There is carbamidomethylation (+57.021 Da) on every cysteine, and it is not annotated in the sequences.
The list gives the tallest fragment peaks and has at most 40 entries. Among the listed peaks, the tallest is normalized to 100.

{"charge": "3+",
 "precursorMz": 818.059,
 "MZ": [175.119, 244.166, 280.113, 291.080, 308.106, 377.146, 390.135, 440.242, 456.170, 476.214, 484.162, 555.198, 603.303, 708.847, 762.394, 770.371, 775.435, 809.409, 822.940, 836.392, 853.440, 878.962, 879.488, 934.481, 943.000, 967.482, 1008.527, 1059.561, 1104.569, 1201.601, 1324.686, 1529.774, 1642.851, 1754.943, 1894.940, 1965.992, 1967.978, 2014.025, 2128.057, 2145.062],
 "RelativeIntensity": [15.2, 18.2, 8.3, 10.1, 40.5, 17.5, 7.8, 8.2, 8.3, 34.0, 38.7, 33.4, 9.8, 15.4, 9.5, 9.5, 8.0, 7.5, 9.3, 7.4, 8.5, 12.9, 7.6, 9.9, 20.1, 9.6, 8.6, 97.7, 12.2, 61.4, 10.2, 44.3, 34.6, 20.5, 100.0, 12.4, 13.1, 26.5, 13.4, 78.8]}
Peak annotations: 175.119 (y_1+), 280.113 (a_2+), 308.106 (b_2+), 390.135 (int. MEE), 440.242 (y_3+), 603.303 (y_4+), 708.847 (y_11++), 853.440 (y_6+), 934.481 (y_15-NH3++), 943.000 (y_15++), 967.482 (y_7+), 1201.601 (y_9+), 1529.774 (y_12+), 1642.851 (y_13+), 2014.025 (y_16+), 2128.057 (y_17-NH3+), 2145.062 (y_17+)
Proposed peptides: {"FCMEELILTNPHNHLYHQR": 0.99}
Mods: only the fixed ones; Bonds covered: 12 of 18; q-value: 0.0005; Protein's organism: Nematostella vectensis; Precursor neutral mass: 2451.155 Da; Stretches of unproven order: F1-C2, E5-L6, T9-N10, P11-H12, H14-L15, H17-Q18

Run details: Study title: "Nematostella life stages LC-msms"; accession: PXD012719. Sample from Nematostella vectensis. Proteins were proteolysed with trypsin. Source instrument: Q Exactive. Where isotope peaks gave a fragment's charge, it was converted to its singly charged m/z.